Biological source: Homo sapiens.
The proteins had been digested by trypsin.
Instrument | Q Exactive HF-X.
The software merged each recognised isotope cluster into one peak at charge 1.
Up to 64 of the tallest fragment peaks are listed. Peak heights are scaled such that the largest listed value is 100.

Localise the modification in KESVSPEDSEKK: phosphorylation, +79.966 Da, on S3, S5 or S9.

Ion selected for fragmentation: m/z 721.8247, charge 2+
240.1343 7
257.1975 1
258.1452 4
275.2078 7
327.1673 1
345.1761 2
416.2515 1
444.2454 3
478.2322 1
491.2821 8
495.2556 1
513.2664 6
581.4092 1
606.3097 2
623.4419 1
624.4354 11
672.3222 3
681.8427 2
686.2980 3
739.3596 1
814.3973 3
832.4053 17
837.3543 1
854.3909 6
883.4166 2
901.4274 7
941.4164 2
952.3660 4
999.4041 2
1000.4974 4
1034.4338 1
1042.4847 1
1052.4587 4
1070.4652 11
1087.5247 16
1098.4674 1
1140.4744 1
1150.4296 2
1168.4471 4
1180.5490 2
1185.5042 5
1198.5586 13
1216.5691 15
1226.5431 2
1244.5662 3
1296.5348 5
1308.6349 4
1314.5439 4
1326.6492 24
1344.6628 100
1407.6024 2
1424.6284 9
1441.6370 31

S5 is the modified position, so the peptide reads KESVS[+79.9663]PEDSEKK. S5 accounts for b(3) at 345.1761, b(4) at 444.2454 and y(8) at 999.4041, which S3 cannot do. Localization to S5 is in line with y(4) at 491.2821, y(7) at 832.4053 and b(8) at 952.3660; localization to S9 is not.

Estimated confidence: high, 99%
Marked peaks: b(2)-H2O = 240.1343; y(2)-H2O = 257.1975; b(2) = 258.1452; y(2) = 275.2078; b(3)-H2O = 327.1673; b(3) = 345.1761; a(4) = 416.2515; b(4) = 444.2454; y(4) = 491.2821; b(5)-H3PO4 = 513.2664; y(5) = 606.3097; internal-PEDSEK = 686.2980; b(7)-H3PO4 = 739.3596; y(7)-H2O = 814.3973; y(7) = 832.4053; b(8)-H3PO4 = 854.3909; y(8)-H3PO4 = 901.4274; b(9)-H3PO4 = 941.4164; b(8) = 952.3660; y(8) = 999.4041; y(9)-H3PO4 = 1000.4974; b(10)-H3PO4 = 1070.4652; y(10)-H3PO4 = 1087.5247; y(9) = 1098.4674; b(10)-H2O = 1150.4296; b(10) = 1168.4471; y(10) = 1185.5042; b(11)-H3PO4 = 1198.5586; y(11)-H3PO4 = 1216.5691; b(11) = 1296.5348; y(11) = 1314.5439